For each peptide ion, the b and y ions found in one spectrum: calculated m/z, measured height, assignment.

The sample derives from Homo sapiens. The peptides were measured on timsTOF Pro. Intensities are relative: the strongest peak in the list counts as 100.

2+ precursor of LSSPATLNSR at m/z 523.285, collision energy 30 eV
- 456.245, 51 (b5)
- 489.278, 31 (y4)
- 557.293, 22 (b6)
- 590.326, 42 (y5)
- 661.363, 70 (y6)
- 758.416, 100 (y7)
- 845.448, 52 (y8)
- 932.480, 34 (y9)

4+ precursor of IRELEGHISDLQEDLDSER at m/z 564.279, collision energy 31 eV
- 391.194, 31 (y3)
- 399.235, 19 (b3)
- 418.225, 80 (b7^2)
- 474.767, 29 (b8^2)
- 506.221, 78 (y4)
- 512.319, 17 (b4)
- 518.283, 22 (b9^2)
- 575.796, 100 (b10^2)
- 619.305, 57 (y5)
- 632.338, 49 (b11^2)
- 641.362, 21 (b5)
- 696.367, 37 (b12^2)
- 698.383, 30 (b6)
- 734.332, 41 (y6)
- 760.889, 29 (b13^2)
- 818.402, 27 (b14^2)
- 835.442, 24 (b7)
- 863.374, 16 (y7)
- 948.526, 16 (b8)
- 991.433, 8 (y8)
- 1035.558, 2 (b9)
- 1150.585, 11 (b10)
- 1263.669, 2 (b11)

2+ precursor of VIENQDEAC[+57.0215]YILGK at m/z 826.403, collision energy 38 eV
- 317.218, 100 (y3)
- 593.366, 24 (y5)
- 699.331, 7 (b6)
- 753.396, 26 (y6)
- 824.433, 34 (y7)
- 828.373, 37 (b7)
- 953.476, 41 (y8)
- 1068.503, 38 (y9)
- 1196.562, 24 (y10)
- 1310.604, 22 (y11)
- 1439.647, 29 (y12)

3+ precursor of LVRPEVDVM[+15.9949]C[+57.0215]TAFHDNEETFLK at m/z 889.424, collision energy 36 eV
- 260.197, 47 (y2)
- 369.261, 69 (b3)
- 383.703, 5 (y6^2)
- 405.229, 45 (b7^2)
- 407.265, 44 (y3)
- 508.313, 100 (y4)
- 528.281, 73 (b9^2)
- 566.767, 57 (y9^2)
- 595.356, 43 (b5)
- 608.297, 77 (b10^2)
- 637.356, 35 (y5)
- 640.301, 86 (y10^2)
- 658.820, 54 (b11^2)
- 675.820, 57 (y11^2)
- 694.339, 35 (b12^2)
- 694.425, 33 (b6)
- 726.344, 65 (y12^2)
- 766.398, 42 (y6)
- 767.873, 31 (b13^2)
- 806.359, 53 (y13^2)
- 809.452, 79 (b7)
- 836.403, 58 (b14^2)
- 879.877, 47 (y14^2)
- 880.441, 31 (y7)
- 893.916, 46 (b15^2)
- 908.520, 25 (b8)
- 929.411, 30 (y15^2)
- 950.938, 33 (b16^2)
- 986.924, 30 (y16^2)
- 995.468, 50 (y8)
- 1015.459, 48 (b17^2)
- 1055.555, 87 (b9)
- 1079.980, 85 (b18^2)
- 1130.504, 34 (b19^2)
- 1132.527, 40 (y9)
- 1149.506, 44 (y19^2)
- 1204.038, 64 (b20^2)
- 1215.586, 15 (b10)
- 1260.580, 33 (b21^2)
- 1279.595, 49 (y10)
- 1316.634, 20 (b11)
- 1350.632, 22 (y11)
- 1387.671, 30 (b12)
- 1451.680, 10 (y12)
- 1534.739, 46 (b13)

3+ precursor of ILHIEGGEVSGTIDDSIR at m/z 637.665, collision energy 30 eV
- 364.234, 100 (b3)
- 375.235, 47 (y3)
- 410.214, 77 (y7^2)
- 425.227, 45 (b8^2)
- 477.318, 39 (b4)
- 490.262, 39 (y4)
- 518.277, 53 (b10^2)
- 605.289, 37 (y5)
- 606.361, 42 (b5)
- 663.382, 44 (b6)
- 711.367, 32 (b14^2)
- 718.373, 77 (y6)
- 720.404, 38 (b7)
- 812.397, 44 (b16^2)
- 819.421, 13 (y7)
- 842.910, 37 (y16^2)
- 849.446, 58 (b8)
- 876.442, 57 (y8)
- 948.515, 65 (b9)
- 963.474, 62 (y9)
- 1062.543, 16 (y10)
- 1193.616, 31 (b12)

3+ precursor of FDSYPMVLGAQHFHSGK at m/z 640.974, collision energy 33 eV
- 263.103, 70 (b2)
- 291.166, 48 (y3)
- 350.135, 77 (b3)
- 428.225, 34 (y4)
- 456.228, 64 (y8^2)
- 484.738, 73 (y9^2)
- 575.294, 44 (y5)
- 590.815, 63 (y11^2)
- 656.335, 87 (y12^2)
- 704.861, 75 (y13^2)
- 712.353, 51 (y6)
- 840.411, 34 (y7)
- 887.422, 85 (y16^2)
- 911.448, 62 (y8)
- 953.444, 54 (b8)
- 968.470, 94 (y9)
- 1081.554, 100 (y10)
- 1180.622, 49 (y11)
- 1408.715, 17 (y13)

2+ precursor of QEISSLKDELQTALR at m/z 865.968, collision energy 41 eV
- 359.240, 73 (y3)
- 458.225, 27 (b4)
- 460.288, 73 (y4)
- 545.257, 100 (b5)
- 701.430, 76 (y6)
- 786.436, 98 (b7)
- 901.463, 72 (b8)
- 945.500, 88 (y8)
- 1030.505, 84 (b9)
- 1073.595, 68 (y9)
- 1143.589, 48 (b10)
- 1186.679, 66 (y10)
- 1271.648, 93 (b11)
- 1273.711, 79 (y11)
- 1360.743, 57 (y12)

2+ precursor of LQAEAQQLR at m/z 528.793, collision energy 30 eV
- 242.150, 12 (b2)
- 313.187, 12 (b3)
- 416.262, 14 (y3)
- 442.230, 14 (b4)
- 544.320, 14 (y4)
- 615.357, 20 (y5)
- 744.400, 27 (y6)
- 815.437, 100 (y7)
- 943.496, 12 (y8)